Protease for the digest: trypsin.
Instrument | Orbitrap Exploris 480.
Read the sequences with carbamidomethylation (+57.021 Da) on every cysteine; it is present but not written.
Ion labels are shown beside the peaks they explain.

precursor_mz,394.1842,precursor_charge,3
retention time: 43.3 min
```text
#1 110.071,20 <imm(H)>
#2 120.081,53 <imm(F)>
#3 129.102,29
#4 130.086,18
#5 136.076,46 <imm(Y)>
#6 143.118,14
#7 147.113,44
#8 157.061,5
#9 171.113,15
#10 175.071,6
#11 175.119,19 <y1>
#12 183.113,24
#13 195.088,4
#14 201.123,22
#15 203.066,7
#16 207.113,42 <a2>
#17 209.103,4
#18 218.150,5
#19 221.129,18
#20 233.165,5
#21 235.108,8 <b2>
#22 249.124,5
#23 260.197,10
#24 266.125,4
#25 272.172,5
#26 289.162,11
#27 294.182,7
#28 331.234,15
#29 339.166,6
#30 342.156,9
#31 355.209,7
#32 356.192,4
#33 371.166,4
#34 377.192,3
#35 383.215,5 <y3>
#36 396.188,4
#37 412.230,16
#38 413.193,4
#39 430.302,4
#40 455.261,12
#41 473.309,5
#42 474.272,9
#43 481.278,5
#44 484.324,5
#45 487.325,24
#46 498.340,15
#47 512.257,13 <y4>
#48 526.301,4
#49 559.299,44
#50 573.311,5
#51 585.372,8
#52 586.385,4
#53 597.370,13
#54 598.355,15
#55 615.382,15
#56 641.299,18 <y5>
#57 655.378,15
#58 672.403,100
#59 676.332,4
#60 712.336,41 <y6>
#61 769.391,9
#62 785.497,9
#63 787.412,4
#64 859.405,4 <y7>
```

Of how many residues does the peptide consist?
Number of residues: 10.

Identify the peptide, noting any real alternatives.
AYSFAEEAHR (confidence 0.99)